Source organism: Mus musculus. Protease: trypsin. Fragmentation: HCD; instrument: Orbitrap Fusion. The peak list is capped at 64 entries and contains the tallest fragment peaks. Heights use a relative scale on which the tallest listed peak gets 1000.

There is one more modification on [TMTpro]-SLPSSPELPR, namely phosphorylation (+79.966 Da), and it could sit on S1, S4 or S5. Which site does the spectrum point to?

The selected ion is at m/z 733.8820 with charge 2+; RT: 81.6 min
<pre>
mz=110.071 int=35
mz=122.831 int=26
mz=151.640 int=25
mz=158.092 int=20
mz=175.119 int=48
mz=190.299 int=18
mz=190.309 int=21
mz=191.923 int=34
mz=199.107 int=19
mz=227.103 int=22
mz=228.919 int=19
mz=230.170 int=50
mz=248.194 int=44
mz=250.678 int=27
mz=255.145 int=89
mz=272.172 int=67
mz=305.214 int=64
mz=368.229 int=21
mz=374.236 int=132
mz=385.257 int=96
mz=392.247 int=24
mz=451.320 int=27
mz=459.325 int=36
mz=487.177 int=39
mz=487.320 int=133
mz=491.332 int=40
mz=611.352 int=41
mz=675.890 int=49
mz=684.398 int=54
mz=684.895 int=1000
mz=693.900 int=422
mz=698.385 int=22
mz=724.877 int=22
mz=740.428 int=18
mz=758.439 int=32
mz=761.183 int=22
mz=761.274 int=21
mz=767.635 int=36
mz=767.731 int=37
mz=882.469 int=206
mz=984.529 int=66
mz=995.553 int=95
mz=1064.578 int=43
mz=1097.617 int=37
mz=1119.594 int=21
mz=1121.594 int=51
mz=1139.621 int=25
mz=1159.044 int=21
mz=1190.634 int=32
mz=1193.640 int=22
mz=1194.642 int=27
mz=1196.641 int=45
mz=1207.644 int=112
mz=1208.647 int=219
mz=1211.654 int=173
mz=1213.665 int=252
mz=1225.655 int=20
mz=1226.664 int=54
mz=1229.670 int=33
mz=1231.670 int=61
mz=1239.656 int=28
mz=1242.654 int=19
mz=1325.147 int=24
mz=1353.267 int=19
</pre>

Answer: S1 ([TMTpro]-S[Phospho]LPSSPELPR). On the basis of y8 at 882.469 and y9 at 995.553, the site that fits is S1, not S4. ion(s): y6 at 698.385, y8 at 882.469 and y9 at 995.553 | fits: S1 | does not fit: S5.

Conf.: secure, 99%
Peak annotations:
* 684.895 = precursor-H3PO4++
* 882.469 = y8
* 487.320 = b2-H3PO4
* 385.257 = y3
* 995.553 = y9
* 255.145 = y2-NH3
* 272.172 = y2
* 984.529 = b7-H3PO4
* 305.214 = intact tag
* 175.119 = y1
* 611.352 = y5
* 1097.617 = b8-H3PO4
* 758.439 = b5-H3PO4
* 724.877 = precursor-H2O++
* 698.385 = y6
* 227.103 = int PE
* 368.229 = y3-NH3
* 158.092 = y1-NH3
* 199.107 = int PE-CO